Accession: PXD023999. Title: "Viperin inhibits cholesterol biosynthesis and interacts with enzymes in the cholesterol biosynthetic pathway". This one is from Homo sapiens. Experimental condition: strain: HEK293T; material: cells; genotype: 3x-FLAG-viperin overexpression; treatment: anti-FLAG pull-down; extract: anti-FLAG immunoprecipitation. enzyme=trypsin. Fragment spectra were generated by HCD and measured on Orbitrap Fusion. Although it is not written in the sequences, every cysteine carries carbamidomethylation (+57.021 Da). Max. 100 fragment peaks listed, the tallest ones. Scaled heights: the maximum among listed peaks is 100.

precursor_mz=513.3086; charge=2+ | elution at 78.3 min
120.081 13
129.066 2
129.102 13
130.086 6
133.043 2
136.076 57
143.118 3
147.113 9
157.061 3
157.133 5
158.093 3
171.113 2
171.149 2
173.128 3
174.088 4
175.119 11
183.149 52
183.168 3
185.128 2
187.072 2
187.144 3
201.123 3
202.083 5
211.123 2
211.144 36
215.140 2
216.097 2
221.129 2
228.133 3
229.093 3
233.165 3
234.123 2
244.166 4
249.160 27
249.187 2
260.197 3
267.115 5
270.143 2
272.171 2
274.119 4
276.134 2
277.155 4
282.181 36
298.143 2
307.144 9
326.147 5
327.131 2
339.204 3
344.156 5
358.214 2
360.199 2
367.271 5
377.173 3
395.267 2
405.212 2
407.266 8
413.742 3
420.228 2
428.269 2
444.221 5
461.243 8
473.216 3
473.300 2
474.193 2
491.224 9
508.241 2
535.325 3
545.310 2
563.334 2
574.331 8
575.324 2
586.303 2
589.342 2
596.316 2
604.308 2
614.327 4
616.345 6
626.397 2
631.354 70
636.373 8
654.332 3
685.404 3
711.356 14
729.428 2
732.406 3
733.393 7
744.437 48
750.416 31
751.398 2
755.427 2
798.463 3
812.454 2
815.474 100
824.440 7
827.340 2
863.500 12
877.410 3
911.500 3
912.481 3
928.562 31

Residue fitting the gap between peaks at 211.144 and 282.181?
Observed difference: 71.037. Matching residue: alanine (A). Residue mass: 71.037.

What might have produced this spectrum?
PLAIGLTGQR (very strong)

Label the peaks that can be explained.
175.119	y1
360.199	y3
461.243	y4
574.331	y5
631.354	y6
744.437	y7
815.474	y8
928.562	y9
211.144	b2
282.181	b3
395.267	b4
158.093	y1-NH3
444.221	y4-NH3
614.327	y6-NH3
183.149	a2
367.271	a4
143.118	int IG-CO
157.133	int LA-CO
171.113	int IG
185.128	int LA
187.144	int LT-CO
215.140	int LT

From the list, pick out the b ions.
b2, b3 and b4.

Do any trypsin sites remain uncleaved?
None were missed.